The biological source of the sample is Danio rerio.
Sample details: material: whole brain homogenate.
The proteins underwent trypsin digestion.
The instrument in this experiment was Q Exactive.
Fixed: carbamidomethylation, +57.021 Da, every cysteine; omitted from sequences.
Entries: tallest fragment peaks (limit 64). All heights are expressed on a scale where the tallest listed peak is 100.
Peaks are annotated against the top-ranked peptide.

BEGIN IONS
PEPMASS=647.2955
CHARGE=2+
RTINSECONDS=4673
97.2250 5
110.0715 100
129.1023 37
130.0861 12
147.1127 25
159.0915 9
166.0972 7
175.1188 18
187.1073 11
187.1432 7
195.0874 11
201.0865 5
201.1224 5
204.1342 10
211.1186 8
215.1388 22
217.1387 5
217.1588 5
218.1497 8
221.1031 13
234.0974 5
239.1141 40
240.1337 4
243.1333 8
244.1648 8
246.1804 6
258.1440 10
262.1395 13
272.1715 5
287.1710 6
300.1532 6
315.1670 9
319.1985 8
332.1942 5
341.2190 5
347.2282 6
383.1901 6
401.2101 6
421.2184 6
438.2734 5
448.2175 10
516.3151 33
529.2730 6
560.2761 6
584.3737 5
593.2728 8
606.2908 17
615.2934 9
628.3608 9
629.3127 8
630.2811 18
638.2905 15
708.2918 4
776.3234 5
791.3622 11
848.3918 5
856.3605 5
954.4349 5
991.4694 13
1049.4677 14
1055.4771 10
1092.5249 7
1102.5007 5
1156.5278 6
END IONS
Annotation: 147.1127 y1, 204.1342 y2, 332.1942 y3, 593.2728 y5, 708.2918 y6, 954.4349 y8, 1055.4771 y9, 1156.5278 y10, 239.1141 b2, 129.1023 y1-H2O, 130.0861 y1-NH3, 187.1073 y2-NH3, 315.1670 y3-NH3, 529.2730 y5-CH4SO, 1092.5249 y10-CH4SO, 221.1031 b2-H2O, 421.2184 b4-H2O, 211.1186 a2, 638.2905 precursor-H2O²⁺, 110.0715 immonium H
Match: HTTVFDNM[+15.9949]QGK [confident]
Calculated mass: 1292.5819 Da
Mass error: -4.2 ppm
Intensity explained: 47%
Cleavages seen: 8 of 10
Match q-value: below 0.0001
Organism: Danio rerio